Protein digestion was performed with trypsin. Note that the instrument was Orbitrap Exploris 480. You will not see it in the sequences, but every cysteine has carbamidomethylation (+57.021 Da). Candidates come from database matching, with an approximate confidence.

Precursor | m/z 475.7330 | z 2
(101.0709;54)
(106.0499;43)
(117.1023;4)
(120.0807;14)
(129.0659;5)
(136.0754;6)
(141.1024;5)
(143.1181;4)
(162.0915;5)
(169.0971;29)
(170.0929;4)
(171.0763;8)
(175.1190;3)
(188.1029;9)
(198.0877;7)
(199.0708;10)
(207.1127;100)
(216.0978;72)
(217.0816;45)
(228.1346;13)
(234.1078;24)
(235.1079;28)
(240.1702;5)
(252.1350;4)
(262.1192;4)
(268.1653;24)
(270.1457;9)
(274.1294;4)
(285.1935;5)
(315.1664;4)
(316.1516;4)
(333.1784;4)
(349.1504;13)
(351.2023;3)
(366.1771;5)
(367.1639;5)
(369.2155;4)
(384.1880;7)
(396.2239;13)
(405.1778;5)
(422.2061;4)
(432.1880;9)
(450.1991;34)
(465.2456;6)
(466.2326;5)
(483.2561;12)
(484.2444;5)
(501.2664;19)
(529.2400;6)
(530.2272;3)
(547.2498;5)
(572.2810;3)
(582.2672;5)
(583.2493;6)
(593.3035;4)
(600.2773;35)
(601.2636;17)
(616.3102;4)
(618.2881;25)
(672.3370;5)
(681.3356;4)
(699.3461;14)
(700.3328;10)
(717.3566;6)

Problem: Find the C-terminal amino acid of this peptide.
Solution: Serine, i.e. S.

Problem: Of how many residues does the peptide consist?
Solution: Length: 9 residues.

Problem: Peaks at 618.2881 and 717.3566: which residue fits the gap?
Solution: The gap equals 99.0685 and corresponds to valine (V), which has a residue mass of 99.0684.

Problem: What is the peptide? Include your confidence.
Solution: SFNTPAVQS (confident)

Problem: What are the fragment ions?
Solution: 106.0499 y1, 234.1078 y2, 333.1784 y3, 501.2664 y5, 235.1079 b2, 349.1504 b3, 450.1991 b4, 547.2498 b5, 618.2881 b6, 717.3566 b7, 216.0978 y2-H2O, 217.0816 y2-NH3, 315.1664 y3-H2O, 316.1516 y3-NH3, 483.2561 y5-H2O, 484.2444 y5-NH3, 432.1880 b4-H2O, 529.2400 b5-H2O, 530.2272 b5-NH3, 600.2773 b6-H2O, 601.2636 b6-NH3, 699.3461 b7-H2O, 700.3328 b7-NH3, 207.1127 a2, 422.2061 a4, 141.1024 int PA-CO, 169.0971 int PA, 228.1346 int VQ, 252.1350 int TPA-H2O, 262.1192 int FN, 268.1653 int PAV, 270.1457 int TPA, 369.2155 int TPAV, 384.1880 int NTPA, 396.2239 int PAVQ, 101.0709 imm. Q, 120.0807 imm. F

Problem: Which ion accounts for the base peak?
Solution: At m/z 207.1127: a2, corresponding to the first 2 residues (SF), charge 1+, minus CO.

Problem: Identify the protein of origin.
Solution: Cytochrome c oxidase subunit 1 (COX1, P00401), residues 526 to 534.

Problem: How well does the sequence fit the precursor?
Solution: Compared with the calculated m/z (475.7325), the error amounts to +1.0 ppm.

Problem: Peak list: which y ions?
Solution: y1, y2, y3 and y5.